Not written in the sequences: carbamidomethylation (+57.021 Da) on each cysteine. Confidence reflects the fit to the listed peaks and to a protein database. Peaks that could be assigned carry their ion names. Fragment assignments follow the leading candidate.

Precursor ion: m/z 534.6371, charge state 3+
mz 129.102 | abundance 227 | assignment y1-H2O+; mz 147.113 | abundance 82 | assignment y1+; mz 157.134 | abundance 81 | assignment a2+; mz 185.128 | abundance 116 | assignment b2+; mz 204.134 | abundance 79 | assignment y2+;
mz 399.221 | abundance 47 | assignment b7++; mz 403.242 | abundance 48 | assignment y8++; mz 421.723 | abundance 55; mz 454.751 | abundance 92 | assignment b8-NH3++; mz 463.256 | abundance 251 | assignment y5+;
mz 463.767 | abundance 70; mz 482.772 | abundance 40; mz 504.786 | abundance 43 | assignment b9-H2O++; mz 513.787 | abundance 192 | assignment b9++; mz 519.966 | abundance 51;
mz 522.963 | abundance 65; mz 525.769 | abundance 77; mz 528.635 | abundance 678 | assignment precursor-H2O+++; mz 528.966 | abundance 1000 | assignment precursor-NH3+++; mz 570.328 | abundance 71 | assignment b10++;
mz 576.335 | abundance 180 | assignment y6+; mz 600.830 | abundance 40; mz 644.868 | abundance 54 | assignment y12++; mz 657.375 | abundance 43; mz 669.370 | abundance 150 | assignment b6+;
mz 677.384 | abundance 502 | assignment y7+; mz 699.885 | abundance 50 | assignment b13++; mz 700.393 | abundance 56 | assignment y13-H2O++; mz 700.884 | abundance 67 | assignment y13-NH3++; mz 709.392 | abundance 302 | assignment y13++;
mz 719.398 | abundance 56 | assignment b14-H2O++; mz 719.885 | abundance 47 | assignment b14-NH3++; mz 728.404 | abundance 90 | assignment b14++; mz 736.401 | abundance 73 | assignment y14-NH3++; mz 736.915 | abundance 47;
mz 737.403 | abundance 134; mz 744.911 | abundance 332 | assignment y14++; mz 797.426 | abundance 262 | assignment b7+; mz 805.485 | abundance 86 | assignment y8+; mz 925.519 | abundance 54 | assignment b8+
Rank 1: LAERAQQKTLTSAGK (prob. 99%)
Bond coverage: 10 of 14 | Residues the ladder does not order: R4-Q6, T11-A13

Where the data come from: Sample conditions: run type: standard. MS2 fragmentation method: HCD. The peptides are synthetic standards.